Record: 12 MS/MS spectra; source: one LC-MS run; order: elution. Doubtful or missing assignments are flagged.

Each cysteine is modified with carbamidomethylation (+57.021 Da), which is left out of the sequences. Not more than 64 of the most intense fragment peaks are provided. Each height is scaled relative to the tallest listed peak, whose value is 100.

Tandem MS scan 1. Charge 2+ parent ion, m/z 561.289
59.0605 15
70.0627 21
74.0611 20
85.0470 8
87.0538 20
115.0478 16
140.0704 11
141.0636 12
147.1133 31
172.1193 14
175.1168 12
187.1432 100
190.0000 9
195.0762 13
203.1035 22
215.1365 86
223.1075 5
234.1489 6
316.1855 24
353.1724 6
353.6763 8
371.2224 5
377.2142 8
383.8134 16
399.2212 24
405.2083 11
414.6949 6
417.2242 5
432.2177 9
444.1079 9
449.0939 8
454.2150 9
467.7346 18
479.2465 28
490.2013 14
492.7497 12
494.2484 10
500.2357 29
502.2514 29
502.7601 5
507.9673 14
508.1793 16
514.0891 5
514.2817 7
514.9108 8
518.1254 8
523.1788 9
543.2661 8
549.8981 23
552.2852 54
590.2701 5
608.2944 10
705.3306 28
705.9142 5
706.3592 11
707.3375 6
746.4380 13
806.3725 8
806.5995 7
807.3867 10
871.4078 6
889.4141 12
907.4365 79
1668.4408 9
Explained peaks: 147.1133 y1+ | 234.1489 y2+ | 479.2465 y5+ | 608.2944 y6+ | 705.3306 y7+ | 353.1724 y7++ | 907.4365 y9+ | 454.2150 y9++ | 215.1365 b2+ | 316.1855 b3+ | 514.2817 b5+ | 590.2701 y6-H2O+ | 889.4141 y9-H2O+ | 502.2514 y10-NH3++ | 399.2212 b4-H2O+ | 74.0611 a1+ | 187.1432 a2+ | 552.2852 precursor-H2O++ | 203.1035 TT internal | 70.0627 immonium P
Call: TLTTPETGSSK
Confidence: very high
Calculated mass: 1120.5612 Da | Backbone bonds with an ion: 7 of 10 | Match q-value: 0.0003 | Protein match: RRM domain-containing protein (L484_018090, W9R5T2)

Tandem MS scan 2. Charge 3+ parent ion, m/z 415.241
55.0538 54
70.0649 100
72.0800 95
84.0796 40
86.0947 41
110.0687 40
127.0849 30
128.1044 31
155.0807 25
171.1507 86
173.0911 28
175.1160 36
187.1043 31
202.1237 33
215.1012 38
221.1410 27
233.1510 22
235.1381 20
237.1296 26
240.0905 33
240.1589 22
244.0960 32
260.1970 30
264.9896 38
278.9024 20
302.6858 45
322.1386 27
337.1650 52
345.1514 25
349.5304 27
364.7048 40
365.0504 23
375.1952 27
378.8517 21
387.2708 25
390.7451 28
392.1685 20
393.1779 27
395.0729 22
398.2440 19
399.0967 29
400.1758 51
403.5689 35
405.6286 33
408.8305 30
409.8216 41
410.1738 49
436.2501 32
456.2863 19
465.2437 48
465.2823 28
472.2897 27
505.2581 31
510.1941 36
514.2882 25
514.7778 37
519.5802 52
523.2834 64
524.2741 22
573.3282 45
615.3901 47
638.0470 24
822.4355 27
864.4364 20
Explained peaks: 260.1970 y2+ | 523.2834 y8++ | 465.2437 b4+ | 514.2882 y8-H2O++ | 514.7778 y8-NH3++ | 171.1507 a2+ | 72.0800 immonium V | 84.0796 immonium K-NH3 | 86.0947 immonium L/I | 110.0687 immonium H
Call: VVHELKDYLK
Confidence: high
Calculated mass: 1242.6972 Da | Backbone bonds with an ion: 3 of 9 | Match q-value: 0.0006 | Protein match: Pyruvate kinase (L484_023313, W9RWF7)

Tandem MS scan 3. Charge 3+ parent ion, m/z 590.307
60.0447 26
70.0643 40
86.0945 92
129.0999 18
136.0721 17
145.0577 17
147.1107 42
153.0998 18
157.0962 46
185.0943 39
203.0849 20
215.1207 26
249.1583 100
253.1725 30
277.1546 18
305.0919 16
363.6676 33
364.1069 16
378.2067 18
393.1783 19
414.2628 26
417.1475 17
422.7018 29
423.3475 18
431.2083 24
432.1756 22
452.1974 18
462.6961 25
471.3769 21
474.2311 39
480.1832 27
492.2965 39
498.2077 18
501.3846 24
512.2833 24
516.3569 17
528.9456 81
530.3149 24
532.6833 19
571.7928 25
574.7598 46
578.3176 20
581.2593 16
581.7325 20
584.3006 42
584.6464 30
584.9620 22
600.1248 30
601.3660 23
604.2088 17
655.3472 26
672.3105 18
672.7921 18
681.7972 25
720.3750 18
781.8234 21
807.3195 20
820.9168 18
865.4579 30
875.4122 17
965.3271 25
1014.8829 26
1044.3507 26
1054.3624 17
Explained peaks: 147.1107 y1+ | 601.3660 y6+ | 414.2628 y8++ | 655.3472 y12++ | 528.9456 y14+++ | 185.0943 b2+ | 363.6676 b6++ | 129.0999 y1-H2O+ | 462.6961 b8-H2O++ | 60.0447 a1+ | 157.0962 a2+ | 584.3006 precursor-H2O+++ | 584.6464 precursor-NH3+++ | 70.0643 immonium P | 86.0945 immonium L/I
Call: SPFQEHTDLLAKPTGK
Confidence: moderate

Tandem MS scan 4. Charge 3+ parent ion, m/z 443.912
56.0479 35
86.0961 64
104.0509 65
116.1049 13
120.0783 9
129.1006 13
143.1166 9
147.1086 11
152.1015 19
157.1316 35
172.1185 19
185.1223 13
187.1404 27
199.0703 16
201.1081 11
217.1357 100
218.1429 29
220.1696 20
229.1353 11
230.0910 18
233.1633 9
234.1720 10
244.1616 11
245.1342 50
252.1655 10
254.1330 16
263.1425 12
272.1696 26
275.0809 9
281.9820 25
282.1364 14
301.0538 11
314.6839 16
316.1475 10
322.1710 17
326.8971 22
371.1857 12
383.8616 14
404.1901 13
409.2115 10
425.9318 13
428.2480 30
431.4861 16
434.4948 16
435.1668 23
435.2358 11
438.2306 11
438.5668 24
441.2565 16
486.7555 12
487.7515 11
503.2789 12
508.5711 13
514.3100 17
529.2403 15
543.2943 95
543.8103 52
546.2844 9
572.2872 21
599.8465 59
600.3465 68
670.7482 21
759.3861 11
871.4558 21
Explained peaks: 272.1696 y2+ | 514.3100 y4+ | 322.1710 y5++ | 871.4558 y7+ | 486.7555 y8++ | 543.2943 y9++ | 599.8465 y10++ | 245.1342 b2+ | 371.1857 y6-NH3++ | 441.2565 b4-H2O+ | 217.1357 a2+ | 438.2306 precursor-NH3+++ | 86.0961 immonium L/I | 104.0509 immonium M | 600.3465 y10++ isotope
Call: MLLTLDEKNPR
Confidence: very high
Calculated mass: 1328.7122 Da | Backbone bonds with an ion: 7 of 10 | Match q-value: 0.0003

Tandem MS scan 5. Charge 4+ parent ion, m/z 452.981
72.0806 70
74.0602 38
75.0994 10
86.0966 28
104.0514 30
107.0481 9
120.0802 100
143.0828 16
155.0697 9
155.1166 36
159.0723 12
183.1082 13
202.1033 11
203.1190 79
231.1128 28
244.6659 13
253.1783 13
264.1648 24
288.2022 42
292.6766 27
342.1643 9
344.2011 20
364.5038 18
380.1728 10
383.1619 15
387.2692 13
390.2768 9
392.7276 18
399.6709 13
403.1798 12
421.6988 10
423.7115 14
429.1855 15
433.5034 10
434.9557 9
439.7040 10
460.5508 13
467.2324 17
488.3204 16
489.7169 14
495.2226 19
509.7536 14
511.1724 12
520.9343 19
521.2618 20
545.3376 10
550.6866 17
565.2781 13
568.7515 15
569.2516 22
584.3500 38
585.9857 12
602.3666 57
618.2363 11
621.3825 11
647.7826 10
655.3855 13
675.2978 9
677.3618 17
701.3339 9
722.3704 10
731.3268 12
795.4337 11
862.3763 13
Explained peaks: 288.2022 y2+ | 387.2692 y3+ | 488.3204 y4+ | 244.6659 y4++ | 545.3376 y5+ | 602.3666 y6+ | 231.1128 b2+ | 344.2011 b3+ | 495.2226 b8++ | 568.7515 b9++ | 264.1648 y5-H2O++ | 584.3500 y6-H2O+ | 292.6766 y6-H2O++ | 655.3855 y7-H2O+ | 203.1190 a2+ | 429.1855 YHQ internal | 72.0806 immonium V | 74.0602 immonium T | 86.0966 immonium L/I | 104.0514 immonium M | 120.0802 immonium F
Call: VMLYHQGCFAGGTVLR
Confidence: very high
Calculated mass: 1807.8862 Da | Backbone bonds with an ion: 9 of 15 | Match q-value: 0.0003

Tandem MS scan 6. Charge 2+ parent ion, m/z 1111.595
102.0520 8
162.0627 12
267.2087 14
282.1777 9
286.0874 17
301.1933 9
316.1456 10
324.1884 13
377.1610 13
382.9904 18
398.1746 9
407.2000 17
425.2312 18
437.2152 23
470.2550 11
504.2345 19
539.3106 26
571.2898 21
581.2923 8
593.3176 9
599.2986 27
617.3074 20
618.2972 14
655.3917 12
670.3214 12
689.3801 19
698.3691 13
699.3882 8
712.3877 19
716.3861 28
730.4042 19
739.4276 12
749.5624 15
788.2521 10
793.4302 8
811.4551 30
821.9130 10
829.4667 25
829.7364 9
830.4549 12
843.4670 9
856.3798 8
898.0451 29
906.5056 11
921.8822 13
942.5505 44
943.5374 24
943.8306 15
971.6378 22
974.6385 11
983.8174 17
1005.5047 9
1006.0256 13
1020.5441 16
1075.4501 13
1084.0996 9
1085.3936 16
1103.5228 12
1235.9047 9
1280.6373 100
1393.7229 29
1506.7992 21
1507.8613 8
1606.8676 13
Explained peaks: 539.3106 y5+ | 739.4276 y7+ | 1280.6373 y12+ | 1393.7229 y13+ | 1506.7992 y14+ | 1005.5047 y19++ | 617.3074 b6+ | 716.3861 b7+ | 829.4667 b8+ | 942.5505 b9+ | 282.1777 b3-H2O+ | 470.2550 b5-H2O+ | 599.2986 b6-H2O+ | 698.3691 b7-H2O+ | 811.4551 b8-H2O+
Call: LVSTSEVILPNSENTVGGHLR
Confidence: high
Calculated mass: 2221.1703 Da | Backbone bonds with an ion: 7 of 20 | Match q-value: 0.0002

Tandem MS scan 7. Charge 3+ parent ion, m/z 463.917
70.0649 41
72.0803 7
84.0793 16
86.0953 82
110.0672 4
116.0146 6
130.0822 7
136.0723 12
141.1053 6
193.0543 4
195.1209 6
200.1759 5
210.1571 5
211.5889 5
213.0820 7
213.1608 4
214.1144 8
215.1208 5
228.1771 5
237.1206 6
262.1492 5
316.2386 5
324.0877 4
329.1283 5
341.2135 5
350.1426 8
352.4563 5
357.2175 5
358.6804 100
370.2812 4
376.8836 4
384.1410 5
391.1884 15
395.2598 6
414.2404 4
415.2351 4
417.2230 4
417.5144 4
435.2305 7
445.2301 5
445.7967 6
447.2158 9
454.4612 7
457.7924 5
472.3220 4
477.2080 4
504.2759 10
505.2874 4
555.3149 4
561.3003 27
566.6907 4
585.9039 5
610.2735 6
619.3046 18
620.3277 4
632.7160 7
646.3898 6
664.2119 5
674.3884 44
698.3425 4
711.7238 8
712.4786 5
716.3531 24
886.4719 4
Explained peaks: 262.1492 y2+ | 391.1884 y3+ | 619.3046 y5+ | 716.3531 y6+ | 358.6804 y6++ | 357.2175 b3+ | 504.2759 b4+ | 561.3003 b5+ | 674.3884 b6+ | 886.4719 b8+ | 698.3425 y6-H2O+ | 210.1571 b2-H2O+ | 435.2305 b8-NH3++ | 200.1759 a2+ | 646.3898 a6+ | 415.2351 FGLP internal | 70.0649 immonium P | 72.0803 immonium V | 84.0793 immonium K-NH3 | 86.0953 immonium L/I
Call: KVEFGLPDLESR
Confidence: very high
Calculated mass: 1388.7300 Da | Backbone bonds with an ion: 8 of 11 | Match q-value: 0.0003 | Protein match: 26S protease regulatory subunit 7 (L484_017980, W9R261)

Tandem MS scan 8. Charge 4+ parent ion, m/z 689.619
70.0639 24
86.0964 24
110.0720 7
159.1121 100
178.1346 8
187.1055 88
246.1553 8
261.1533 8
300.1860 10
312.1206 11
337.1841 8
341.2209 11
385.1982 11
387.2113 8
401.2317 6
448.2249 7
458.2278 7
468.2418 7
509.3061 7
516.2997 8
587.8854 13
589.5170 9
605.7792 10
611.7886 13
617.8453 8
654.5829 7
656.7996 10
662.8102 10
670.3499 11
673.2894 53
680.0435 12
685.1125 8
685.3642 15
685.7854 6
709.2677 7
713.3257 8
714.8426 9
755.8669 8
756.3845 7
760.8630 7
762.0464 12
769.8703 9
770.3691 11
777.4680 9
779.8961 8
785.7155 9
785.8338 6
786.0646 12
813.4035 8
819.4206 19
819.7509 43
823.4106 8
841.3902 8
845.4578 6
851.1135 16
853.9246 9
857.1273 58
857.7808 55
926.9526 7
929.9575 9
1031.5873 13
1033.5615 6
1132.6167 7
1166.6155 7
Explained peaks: 341.2209 y3+ | 509.3061 y5+ | 1031.5873 y11+ | 516.2997 y11++ | 1132.6167 y12+ | 819.4206 y24+++ | 857.1273 y25+++ | 187.1055 b2+ | 300.1860 b3+ | 401.2317 b4+ | 670.3499 y14-NH3++ | 1033.5615 y20-H2O++ | 853.9246 b16-H2O++ | 159.1121 a2+ | 685.1125 precursor-H2O++++ | 685.3642 precursor-NH3++++ | 70.0639 immonium P | 86.0964 immonium L/I | 110.0720 immonium H | 819.7509 y24+++ isotope
Call: SVLTAEAILHYSNSHTPASGPLPAPPK
Confidence: high
Calculated mass: 2754.4341 Da | Backbone bonds with an ion: 7 of 26 | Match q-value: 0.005 | Protein match: L-ascorbate oxidase-like protein (L484_013221, W9SSL4)

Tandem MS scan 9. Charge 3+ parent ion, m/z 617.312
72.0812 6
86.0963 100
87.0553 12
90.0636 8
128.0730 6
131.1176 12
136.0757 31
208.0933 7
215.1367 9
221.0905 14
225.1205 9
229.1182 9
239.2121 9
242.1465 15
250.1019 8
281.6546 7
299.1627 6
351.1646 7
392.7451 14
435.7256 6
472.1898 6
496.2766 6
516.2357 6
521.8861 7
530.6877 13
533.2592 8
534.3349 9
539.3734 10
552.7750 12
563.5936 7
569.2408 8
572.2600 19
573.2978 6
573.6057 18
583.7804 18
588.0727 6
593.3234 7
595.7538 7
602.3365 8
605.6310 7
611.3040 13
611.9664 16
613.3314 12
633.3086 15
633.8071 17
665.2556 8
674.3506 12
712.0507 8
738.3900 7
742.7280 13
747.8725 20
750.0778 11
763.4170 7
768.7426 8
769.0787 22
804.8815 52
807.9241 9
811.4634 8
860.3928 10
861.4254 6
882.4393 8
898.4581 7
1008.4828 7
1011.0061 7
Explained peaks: 861.4254 y7+ | 1008.4828 y8+ | 533.2592 y9++ | 583.7804 y10++ | 633.3086 y11++ | 804.8815 y14++ | 242.1465 b2+ | 860.3928 y15-NH3++ | 225.1205 b2-NH3+ | 611.3040 precursor-H2O+++ | 72.0812 immonium V | 86.0963 immonium L/I | 633.8071 y11++ isotope
Call: LQDDLVTGFHFSVSER
Confidence: high
Calculated mass: 1848.9006 Da | Backbone bonds with an ion: 6 of 15 | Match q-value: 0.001 | Protein match: ATP synthase protein MI25 (atp4, A0A411GRY6)

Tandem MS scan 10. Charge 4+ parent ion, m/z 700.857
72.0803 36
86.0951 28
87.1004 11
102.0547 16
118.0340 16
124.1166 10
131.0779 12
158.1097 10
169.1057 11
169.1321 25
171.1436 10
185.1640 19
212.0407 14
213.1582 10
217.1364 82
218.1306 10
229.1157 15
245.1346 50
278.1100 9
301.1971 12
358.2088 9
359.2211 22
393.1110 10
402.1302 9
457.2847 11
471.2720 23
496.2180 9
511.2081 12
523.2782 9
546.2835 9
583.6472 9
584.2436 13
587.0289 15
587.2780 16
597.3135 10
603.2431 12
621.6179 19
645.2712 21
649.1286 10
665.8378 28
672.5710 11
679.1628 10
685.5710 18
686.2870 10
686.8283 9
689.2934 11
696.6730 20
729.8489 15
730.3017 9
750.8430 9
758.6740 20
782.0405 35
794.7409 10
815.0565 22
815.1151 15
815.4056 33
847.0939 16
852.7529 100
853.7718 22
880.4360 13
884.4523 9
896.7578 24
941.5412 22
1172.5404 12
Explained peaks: 941.5412 y8+ | 471.2720 y8++ | 597.3135 y10++ | 665.8378 y11++ | 1172.5404 y20++ | 782.0405 y20+++ | 815.0565 y21+++ | 852.7529 y22+++ | 672.5710 y23++++ | 245.1346 b2+ | 358.2088 b3+ | 457.2847 b4+ | 880.4360 y15-NH3++ | 217.1364 a2+ | 185.1640 IV-CO internal | 213.1582 IV internal | 229.1157 DL internal | 72.0803 immonium V | 86.0951 immonium L/I | 102.0547 immonium E
Call: LMIVSDLDHTMVDHHDPENLSLLR
Confidence: high
Calculated mass: 2799.3684 Da | Backbone bonds with an ion: 7 of 23 | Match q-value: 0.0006 | Protein match: sucrose-phosphate phosphatase (L484_006443, W9SD97)

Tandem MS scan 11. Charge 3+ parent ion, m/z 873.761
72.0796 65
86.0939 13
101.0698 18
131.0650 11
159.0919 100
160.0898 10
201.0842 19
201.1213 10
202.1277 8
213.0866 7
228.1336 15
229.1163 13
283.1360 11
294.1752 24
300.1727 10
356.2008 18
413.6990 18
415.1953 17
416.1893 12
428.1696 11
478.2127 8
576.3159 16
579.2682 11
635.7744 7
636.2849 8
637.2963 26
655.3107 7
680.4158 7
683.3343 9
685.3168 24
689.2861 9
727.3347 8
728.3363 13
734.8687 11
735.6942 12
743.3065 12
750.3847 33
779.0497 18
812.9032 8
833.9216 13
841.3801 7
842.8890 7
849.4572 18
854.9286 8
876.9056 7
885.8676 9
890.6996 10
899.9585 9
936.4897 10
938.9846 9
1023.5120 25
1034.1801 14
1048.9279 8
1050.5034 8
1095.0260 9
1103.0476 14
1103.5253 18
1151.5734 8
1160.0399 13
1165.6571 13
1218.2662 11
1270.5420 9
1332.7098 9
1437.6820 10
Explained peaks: 637.2963 y5+ | 750.3847 y6+ | 849.4572 y7+ | 936.4897 y8+ | 1023.5120 y9+ | 1151.5734 y10+ | 1103.0476 y20++ | 735.6942 y20+++ | 229.1163 b2+ | 415.1953 b3+ | 1270.5420 b11+ | 1332.7098 y12-NH3+ | 201.1213 a2+ | 72.0796 immonium V | 86.0939 immonium L/I | 101.0698 immonium Q | 159.0919 immonium W
Call: DIWPSNEEVAEVVQSSVLPDMFK
Confidence: high
Calculated mass: 2618.2574 Da | Backbone bonds with an ion: 9 of 22 | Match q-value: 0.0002 | Protein match: Aconitate hydratase (L484_026617, W9T0N0)

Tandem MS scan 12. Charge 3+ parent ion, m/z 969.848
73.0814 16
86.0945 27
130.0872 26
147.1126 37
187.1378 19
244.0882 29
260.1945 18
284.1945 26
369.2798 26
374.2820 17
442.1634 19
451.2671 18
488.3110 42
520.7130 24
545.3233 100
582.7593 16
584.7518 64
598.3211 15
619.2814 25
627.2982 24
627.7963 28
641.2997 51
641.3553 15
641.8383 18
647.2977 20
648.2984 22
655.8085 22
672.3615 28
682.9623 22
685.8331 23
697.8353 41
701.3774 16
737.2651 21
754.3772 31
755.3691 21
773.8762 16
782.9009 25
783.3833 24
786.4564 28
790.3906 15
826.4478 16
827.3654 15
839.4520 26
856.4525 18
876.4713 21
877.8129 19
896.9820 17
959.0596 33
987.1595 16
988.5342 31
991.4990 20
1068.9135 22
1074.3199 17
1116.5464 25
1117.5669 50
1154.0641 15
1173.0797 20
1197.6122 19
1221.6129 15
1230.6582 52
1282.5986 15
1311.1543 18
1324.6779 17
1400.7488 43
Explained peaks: 147.1126 y1+ | 260.1945 y2+ | 488.3110 y4+ | 545.3233 y5+ | 786.4564 y7+ | 988.5342 y9+ | 1117.5669 y10+ | 1230.6582 y11+ | 672.3615 y12++ | 1400.7488 y13+ | 584.7518 b11++ | 641.2997 b12++ | 697.8353 b13++ | 754.3772 b14++ | 782.9009 b15++ | 1324.6779 b25++ | 130.0872 y1-NH3+ | 773.8762 b15-H2O++ | 1116.5464 b21-H2O++ | 1173.0797 b22-H2O++ | 284.1945 LAV internal | 86.0945 immonium L/I
Call: ACGDTHLAVDQLILGLLEDSQIGDLLK
Confidence: very high
Calculated mass: 2906.5059 Da | Backbone bonds with an ion: 13 of 26 | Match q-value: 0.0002 | Protein match: Chaperone protein (L484_004713, W9RSC3)

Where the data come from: The sample under study is from Morus alba. Proteolytic enzyme: trypsin. Fragmentation was carried out by CID, with 6550 iFunnel Q-TOF LC/MS as the instrument.